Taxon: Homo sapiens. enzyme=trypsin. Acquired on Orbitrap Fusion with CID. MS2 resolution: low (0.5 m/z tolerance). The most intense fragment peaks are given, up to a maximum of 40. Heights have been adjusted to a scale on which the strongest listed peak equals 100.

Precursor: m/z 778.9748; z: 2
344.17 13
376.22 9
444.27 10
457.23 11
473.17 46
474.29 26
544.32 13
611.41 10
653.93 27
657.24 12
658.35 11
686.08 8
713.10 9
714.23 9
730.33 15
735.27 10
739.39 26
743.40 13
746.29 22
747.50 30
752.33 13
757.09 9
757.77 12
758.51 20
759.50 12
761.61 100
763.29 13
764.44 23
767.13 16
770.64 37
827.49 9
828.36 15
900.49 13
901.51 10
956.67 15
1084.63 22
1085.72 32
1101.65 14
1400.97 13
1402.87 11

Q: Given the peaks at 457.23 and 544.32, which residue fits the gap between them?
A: Taking the difference yields 87.09, in agreement with serine (S), residue mass 87.03.

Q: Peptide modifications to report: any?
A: Yes, specifically a TMT 6/10/11-plex tag on the N-terminus, acetylation on K5 and a TMT 6/10/11-plex tag on K9.

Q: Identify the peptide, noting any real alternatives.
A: {"(+229.16)-NISIK(+42.01)QEPK(+229.16)": "99%"}

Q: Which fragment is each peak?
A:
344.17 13 b(1)
376.22 9 y(1)
444.27 10 ?
457.23 11 b(2)
473.17 46 y(2)
474.29 26 ?
544.32 13 b(3)
611.41 10 ?
653.93 27 ?
657.24 12 b(4)
658.35 11 ?
686.08 8 ?
713.10 9 ?
714.23 9 ?
730.33 15 y(4)
735.27 10 ?
739.39 26 ?
743.40 13 ?
746.29 22 ?
747.50 30 ?
752.33 13 ?
757.09 9 ?
757.77 12 ?
758.51 20 ?
759.50 12 ?
761.61 100 ?
763.29 13 ?
764.44 23 ?
767.13 16 ?
770.64 37 ?
827.49 9 b(5)
828.36 15 ?
900.49 13 y(5)
901.51 10 y(5) 13C
956.67 15 ?
1084.63 22 b(7)
1085.72 32 ?
1101.65 14 ?
1400.97 13 ?
1402.87 11 ?

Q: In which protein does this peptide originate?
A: Integrator complex subunit 12 (INTS12, Q96CB8), residues 64 to 72.

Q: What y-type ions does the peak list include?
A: y1, y2, y4 and y5.